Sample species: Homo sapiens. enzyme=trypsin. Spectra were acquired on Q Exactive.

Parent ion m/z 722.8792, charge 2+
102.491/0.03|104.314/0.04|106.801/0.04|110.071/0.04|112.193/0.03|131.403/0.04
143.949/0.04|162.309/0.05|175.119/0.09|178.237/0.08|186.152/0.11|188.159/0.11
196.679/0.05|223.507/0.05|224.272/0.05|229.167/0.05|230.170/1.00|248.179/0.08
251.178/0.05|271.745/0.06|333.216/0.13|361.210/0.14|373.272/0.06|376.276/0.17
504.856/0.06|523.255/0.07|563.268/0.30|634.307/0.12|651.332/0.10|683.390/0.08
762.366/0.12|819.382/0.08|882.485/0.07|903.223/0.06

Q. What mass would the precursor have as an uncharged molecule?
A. The value is 1443.744 Da, the product of (m/z − 1.00728) and 2.

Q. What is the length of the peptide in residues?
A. It has 9 residues.

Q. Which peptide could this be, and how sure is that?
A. [+229.1629]-MSDAQGSYK[+229.1629] (confidence 0.99)

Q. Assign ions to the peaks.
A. cleaved tag = 230.170, a_1 = 333.216, b_1 = 361.210, y_1 = 376.276, b_3 = 563.268, b_4 = 634.307, y_4 = 683.390, b_5 = 762.366, b_6 = 819.382, y_6 = 882.485

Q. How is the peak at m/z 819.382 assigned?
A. The signal at m/z 819.382 corresponds to b_6, namely the first 6 residues (MSDAQG), charge 1+.

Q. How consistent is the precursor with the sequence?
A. Theory gives m/z 722.8790; the error is then +0.3 ppm.